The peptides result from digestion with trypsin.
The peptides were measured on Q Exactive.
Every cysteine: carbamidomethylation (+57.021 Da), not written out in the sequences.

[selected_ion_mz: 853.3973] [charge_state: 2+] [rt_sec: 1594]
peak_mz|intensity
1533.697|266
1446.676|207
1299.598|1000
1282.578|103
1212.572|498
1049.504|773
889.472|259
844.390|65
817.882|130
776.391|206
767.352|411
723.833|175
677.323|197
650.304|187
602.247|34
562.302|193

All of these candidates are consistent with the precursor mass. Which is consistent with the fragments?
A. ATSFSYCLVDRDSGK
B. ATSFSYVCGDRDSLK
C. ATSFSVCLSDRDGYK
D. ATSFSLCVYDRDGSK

Option A, ATSFSYCLVDRDSGK. The b and y ions that match come to 13 for A, 9 for B, 8 for C and 10 for D.

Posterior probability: 99%
What each peak is:
y5	562.302
y11(2+)	650.304
y6	677.323
y12(2+)	723.833
y13(2+)	767.352
y7	776.391
y14(2+)	817.882
prec-H2O(2+)	844.390
y8	889.472
y9	1049.504
y10	1212.572
b11-H2O	1282.578
y11	1299.598
y12	1446.676
y13	1533.697